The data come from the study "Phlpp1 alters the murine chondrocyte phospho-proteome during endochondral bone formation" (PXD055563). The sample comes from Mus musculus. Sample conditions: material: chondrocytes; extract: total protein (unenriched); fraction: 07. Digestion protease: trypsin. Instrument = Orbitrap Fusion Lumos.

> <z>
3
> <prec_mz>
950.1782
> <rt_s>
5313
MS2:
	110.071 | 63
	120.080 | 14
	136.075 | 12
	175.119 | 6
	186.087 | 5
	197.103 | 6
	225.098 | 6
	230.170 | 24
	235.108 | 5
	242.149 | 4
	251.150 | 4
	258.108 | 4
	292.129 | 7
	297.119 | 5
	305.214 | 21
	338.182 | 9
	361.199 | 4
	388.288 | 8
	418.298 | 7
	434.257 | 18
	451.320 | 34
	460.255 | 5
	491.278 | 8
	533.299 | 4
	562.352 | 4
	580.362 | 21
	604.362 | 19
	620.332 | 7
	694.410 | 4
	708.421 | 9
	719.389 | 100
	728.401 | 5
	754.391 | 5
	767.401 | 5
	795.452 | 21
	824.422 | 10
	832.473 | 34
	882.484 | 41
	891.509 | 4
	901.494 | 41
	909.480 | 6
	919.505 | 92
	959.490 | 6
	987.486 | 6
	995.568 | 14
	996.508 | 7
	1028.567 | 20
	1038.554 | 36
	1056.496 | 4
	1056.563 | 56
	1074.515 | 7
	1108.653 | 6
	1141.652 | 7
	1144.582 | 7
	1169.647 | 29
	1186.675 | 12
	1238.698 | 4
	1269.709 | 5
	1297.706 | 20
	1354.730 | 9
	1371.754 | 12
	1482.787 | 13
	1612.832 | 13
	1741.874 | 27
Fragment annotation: y1 +K(tmtpro) (451.32) | y2 +E (580.36) | y3 +Q (708.42) | y4 +S (795.45) | y5 +S (882.48) | y6 +L (995.57) | y7 +L (1108.65) | b1 +(tmtpro)-E (434.26) | b2 +G (491.28) | b3 +L (604.36) | b4 +D (719.39) | b5 +I (832.47) | b6 +S (919.51) | b7 +H (1056.56) | b8 +L (1169.65) | b9 +Q (1297.71) | b10 +G (1354.73) | b11 +Q (1482.79) | y2-H2O (562.35) | y11-H2O²⁺ (767.40) | b6-H2O (901.49) | b7-H2O (1038.55) | a6 (891.51) | a7 (1028.57) | a8 (1141.65) | a9 (1269.71) | QG internal (186.09) | SH-CO internal (197.10) | SH internal (225.10) | LQ internal (242.15) | HL internal (251.15) | QE internal (258.11) | ISH internal (338.18) | imm H (110.07) | cleaved tag (305.21)
Proposed sequence: (tmtpro)-EGLDISHLQGQEELLSSQEK(tmtpro)
How sure: 99%
Modifications: a TMTpro tag on the N-terminus and a TMTpro tag on K20 | Formula: C110[13C]14H204N28[15N]4O43 | Calculated mass: 2847.5111 Da | Cleavages seen: 18 of 19 | Taxon: Mus musculus | Observed mass: 2847.513 Da | Order taken from the database: none